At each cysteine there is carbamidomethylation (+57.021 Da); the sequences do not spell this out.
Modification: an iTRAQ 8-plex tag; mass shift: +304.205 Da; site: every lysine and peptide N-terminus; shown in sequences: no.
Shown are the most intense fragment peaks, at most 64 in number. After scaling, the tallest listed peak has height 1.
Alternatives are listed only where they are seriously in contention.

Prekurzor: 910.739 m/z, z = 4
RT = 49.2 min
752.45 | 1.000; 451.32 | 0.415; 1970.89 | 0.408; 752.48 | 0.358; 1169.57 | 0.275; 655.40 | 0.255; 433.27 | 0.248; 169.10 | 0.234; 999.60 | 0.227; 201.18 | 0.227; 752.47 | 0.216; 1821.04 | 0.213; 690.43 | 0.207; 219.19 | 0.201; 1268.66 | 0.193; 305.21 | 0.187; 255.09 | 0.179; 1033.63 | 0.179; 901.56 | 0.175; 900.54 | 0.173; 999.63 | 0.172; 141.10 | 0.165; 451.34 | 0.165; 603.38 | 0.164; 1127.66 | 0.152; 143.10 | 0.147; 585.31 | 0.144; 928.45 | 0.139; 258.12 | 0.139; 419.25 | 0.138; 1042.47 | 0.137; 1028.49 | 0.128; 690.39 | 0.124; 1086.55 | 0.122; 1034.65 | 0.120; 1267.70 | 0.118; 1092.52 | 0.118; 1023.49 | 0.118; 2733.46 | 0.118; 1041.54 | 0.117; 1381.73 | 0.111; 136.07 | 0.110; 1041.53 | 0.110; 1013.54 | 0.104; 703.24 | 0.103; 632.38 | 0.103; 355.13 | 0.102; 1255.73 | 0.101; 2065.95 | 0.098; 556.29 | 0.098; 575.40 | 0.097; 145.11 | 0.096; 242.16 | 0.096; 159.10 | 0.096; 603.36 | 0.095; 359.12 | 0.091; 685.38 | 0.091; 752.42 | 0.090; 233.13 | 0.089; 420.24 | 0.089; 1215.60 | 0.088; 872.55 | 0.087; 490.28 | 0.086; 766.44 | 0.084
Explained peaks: 451.32 y(1) +K | 655.40 y(3) +GF | 752.47 y(4) +P | 1033.63 y(7) +PAL | 433.27 b(1) +Q | 490.28 b(2) +G | 603.38 b(3) +L | 900.54 b(6) +SPI | 999.60 b(7) +V | 1127.66 b(8) +Q | 1255.73 b(9) +Q | 872.55 a(6) | 359.12 internal NED | 305.21 cleaved tag
Best candidate: QGLSPIVQQNQEFSIQNEDFPALPGFK
P(correct): 90%
Modifications: only the fixed ones; Chemical formula: C151[13C]14H255N41[15N]2O49; Monoisotopic mass: 3638.9194 Da; Intensity explained: 24%; Order not shown by the fragments: S4-I6, N10-F20, P21-L23, G25-F26
Probable second peptide in the scan: NHQDELQVIDDEDDLVMLEGNMEGFK, 4+, precursor 911.20. Ions: 1041.53 b(6) | 1086.55 y(7) | 1215.60 y(8) | 1381.73 b(9) | 1970.89 b(14)

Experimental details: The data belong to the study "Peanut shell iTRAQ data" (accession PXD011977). The sample originates from Arachis hypogaea. Recorded for this sample: run type: fraction series; material: shell; extract: high-pH reversed-phase peptide fraction; itraq channels: mixed treatment conditions. The sample was digested using trypsin. Data were collected on TripleTOF 5600.